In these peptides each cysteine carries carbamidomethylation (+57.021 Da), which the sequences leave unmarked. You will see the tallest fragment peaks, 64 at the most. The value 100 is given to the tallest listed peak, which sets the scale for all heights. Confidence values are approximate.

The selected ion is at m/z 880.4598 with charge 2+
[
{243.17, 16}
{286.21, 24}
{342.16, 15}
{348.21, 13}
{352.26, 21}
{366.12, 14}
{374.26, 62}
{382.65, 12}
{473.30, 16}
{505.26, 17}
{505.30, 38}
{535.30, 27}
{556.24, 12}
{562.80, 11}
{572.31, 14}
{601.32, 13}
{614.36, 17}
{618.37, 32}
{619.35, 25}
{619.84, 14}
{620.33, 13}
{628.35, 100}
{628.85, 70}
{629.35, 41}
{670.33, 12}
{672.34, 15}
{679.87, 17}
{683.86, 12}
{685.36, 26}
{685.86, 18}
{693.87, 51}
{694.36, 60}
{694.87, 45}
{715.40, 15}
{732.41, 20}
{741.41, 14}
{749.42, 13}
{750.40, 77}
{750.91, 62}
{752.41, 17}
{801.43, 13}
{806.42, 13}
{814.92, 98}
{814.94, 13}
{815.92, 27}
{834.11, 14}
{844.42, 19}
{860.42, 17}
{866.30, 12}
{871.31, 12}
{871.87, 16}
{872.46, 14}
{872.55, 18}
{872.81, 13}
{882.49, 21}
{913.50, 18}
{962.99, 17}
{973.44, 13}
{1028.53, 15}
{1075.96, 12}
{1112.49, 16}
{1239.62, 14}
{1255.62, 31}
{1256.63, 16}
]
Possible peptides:
1. SVVEQEKLDNLMLEL | confident
Calculated monoisotopic mass: 1758.9074 Da; Precursor error: -1.3 ppm; Intensity explained: 40%; Backbone bonds with an ion: 9 of 14; Species: Homo sapiens; Precursor neutral mass: 1758.905 Da; Order taken from the database: S1-V3, E4-E6, K7-L8
Peak identities: b11++ (628.35), b14++ (814.92), b13++ (750.40), y3 (374.26), b12++ (693.87), y4 (505.30), y5 (618.37), b11 (1255.62), b3 (286.21), y6 (732.41), b8 (913.50), y2-H2O (243.17), b11 iso1 (1256.63), b6 (672.34), y6-NH3 (715.40), b9 (1028.53)

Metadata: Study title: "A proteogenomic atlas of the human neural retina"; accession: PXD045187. Taxon: Homo sapiens. The sample: material: neural retina; clinical group: healthy (no visual impairment). Cleavage enzyme: chymotrypsin. The mass spectrometer was timsTOF Pro 2. Fragment m/z values are accurate only to about 0.5.